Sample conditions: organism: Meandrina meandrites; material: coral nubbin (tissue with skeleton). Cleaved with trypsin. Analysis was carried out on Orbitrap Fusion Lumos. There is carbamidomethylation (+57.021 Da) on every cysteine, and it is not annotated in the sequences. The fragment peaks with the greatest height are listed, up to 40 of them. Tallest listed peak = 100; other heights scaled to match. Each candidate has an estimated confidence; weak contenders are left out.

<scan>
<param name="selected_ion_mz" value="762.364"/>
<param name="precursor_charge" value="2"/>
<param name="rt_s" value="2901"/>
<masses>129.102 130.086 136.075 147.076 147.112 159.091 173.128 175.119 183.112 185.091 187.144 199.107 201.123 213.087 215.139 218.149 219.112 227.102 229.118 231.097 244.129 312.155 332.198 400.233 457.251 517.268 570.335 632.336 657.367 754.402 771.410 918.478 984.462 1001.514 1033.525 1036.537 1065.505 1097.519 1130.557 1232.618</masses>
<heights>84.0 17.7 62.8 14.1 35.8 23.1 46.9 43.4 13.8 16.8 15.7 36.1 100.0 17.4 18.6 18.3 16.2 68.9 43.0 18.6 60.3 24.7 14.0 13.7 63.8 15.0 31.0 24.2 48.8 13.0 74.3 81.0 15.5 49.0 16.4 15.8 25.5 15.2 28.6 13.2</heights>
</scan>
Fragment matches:
y1+ +Q: 147.076
y2+ +P: 244.129
y3+ +R: 400.233
y4+ +G: 457.251
y5+ +L: 570.335
y6+ +S: 657.367
y7+ +N: 771.410
y8+ +F: 918.478
y9+ +M[Oxidation]: 1065.505
b2+ +DL: 229.118
y2-NH3+: 227.102
y9-CH4SO+: 1001.514
y10-CH4SO+: 1130.557
b3-H2O+: 312.155
a2+: 201.123
int. LT-CO: 187.144
int. TE-H2O: 213.087
int. LT: 215.139
int. TE: 231.097
Sequence: DLTEM[Oxidation]FNSLGRPQ
ID confidence: 0.99
Modifications: oxidation on M5
Formula: C64H102N18O23S
Calculated mass: 1522.7086 Da
Explained intensity: 59%
Bonds covered: 10 of 12
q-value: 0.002
Residues whose order the peaks leave open: D1-L2, T3-E4